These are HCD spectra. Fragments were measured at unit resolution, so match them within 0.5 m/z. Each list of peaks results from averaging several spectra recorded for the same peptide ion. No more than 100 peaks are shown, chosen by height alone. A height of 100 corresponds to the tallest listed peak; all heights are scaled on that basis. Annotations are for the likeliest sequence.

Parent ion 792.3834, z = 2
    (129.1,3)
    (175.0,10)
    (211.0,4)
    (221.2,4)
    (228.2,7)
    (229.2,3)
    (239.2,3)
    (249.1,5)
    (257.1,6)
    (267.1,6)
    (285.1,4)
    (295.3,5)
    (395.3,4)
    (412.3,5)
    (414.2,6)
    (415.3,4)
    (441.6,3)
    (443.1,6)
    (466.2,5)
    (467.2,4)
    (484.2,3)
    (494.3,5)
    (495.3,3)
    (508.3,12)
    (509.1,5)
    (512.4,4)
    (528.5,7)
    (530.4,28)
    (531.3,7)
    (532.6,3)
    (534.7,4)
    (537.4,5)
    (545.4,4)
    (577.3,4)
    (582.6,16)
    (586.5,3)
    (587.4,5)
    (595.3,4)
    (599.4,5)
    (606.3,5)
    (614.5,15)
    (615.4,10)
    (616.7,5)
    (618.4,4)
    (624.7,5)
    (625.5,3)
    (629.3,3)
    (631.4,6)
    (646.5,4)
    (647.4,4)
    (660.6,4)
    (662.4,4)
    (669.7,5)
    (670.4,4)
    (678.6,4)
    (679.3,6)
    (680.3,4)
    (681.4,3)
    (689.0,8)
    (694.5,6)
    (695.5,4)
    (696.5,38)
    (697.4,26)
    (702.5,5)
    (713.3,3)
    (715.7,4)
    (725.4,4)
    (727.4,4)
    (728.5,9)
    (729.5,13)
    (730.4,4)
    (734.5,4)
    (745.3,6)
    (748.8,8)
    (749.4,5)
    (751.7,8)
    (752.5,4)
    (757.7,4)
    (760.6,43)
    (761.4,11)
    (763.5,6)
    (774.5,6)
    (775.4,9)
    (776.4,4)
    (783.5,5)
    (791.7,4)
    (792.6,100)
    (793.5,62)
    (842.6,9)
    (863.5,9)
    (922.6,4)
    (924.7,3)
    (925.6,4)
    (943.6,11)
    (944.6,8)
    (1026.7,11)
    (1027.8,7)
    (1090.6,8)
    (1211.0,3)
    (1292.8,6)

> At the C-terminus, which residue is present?
Arginine, written R.

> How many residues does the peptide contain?
A total of 14 residues.

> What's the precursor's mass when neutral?
Evaluating 2 × (m/z − 1.00728) gives 1582.752 Da.

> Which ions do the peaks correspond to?
  414.2 y4
  528.5 y5
  615.4 y6
  729.5 y7
  842.6 y8
  943.6 y9
  1090.6 y10
  614.5 y11(2+)
  228.2 b2
  494.3 b4
  925.6 y9-H2O
  725.4 b6-NH3
  783.5 p-H2O(2+)
  730.4 y7 iso1
  944.6 y9 iso1

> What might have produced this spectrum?
VQEHM(ox)TLNSNPAAR (confidence 0.99)

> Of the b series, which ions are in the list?
b2 and b4.